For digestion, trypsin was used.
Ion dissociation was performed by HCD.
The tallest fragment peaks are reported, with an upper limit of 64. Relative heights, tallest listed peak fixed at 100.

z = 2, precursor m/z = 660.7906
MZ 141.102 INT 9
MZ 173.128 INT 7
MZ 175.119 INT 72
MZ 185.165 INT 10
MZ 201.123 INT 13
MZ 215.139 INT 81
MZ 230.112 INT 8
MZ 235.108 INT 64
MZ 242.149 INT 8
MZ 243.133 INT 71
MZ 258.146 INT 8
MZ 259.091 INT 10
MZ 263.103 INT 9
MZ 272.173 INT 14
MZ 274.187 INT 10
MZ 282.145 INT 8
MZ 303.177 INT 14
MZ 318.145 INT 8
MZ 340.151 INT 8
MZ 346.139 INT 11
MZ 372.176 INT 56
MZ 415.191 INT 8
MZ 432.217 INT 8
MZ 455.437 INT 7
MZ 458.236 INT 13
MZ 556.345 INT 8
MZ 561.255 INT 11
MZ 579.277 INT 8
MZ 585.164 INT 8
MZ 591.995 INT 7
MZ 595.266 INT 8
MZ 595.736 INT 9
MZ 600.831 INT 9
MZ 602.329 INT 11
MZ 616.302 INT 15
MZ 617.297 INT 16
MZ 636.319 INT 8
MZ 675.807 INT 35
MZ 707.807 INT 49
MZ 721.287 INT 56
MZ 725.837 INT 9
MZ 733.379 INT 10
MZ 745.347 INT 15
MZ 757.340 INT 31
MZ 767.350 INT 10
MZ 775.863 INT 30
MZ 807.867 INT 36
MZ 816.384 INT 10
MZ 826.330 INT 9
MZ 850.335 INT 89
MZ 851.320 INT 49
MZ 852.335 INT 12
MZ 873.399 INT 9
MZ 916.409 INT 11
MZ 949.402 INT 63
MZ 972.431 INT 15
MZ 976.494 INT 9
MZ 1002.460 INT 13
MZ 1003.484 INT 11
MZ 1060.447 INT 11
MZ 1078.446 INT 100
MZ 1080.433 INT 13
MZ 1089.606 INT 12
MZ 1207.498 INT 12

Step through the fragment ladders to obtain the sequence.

The precursor ion (m/z 660.7906, charge 2+) has a neutral mass of 1319.567 Da.

y ladder (C-terminus first), start = water + proton (19.018):
y1 175.119: +156.101 = R
y2 303.177: +128.058 = Q
y3 432.217: +129.040 = E
y5 721.287: +289.070 = tentatively C(+57.02) + E, order unknown
y6 850.335: +129.048 = E
y7 949.402: +99.067 = V
y8 1078.446: +129.044 = E
y9 1207.498: +129.052 = tentatively E
From the last y ion to the whole peptide (MH+): 113.08 = L/I

b ions read from the N-terminal end; the starting point is a proton (1.007):
b2 243.133: +242.126 = tentatively E + L/I, or K + N, order unknown
b3 372.176: +129.043 = E

Putting the steps together: L{129.052}EVE{289.070}EQR. This is not a full sequence. Leu and Ile weigh the same, so both are written L.

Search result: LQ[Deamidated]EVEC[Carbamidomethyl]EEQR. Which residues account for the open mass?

Gap 129.052 -> Q[Deamidated] (129.043)
Gap 289.070 -> C[Carbamidomethyl]E (289.073)
The whole peptide comes to 1319.566 Da, against 1319.567 measured.

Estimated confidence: very high
Annotation:
y1	175.119
y2	303.177
y3	432.217
y5	721.287
y6	850.335
y7	949.402
y8	1078.446
y9	1207.498
b2	243.133
b3	372.176
y3-NH3	415.191
y9-NH3²⁺	595.736
a2	215.139
internal Q[Deamidated]E	259.091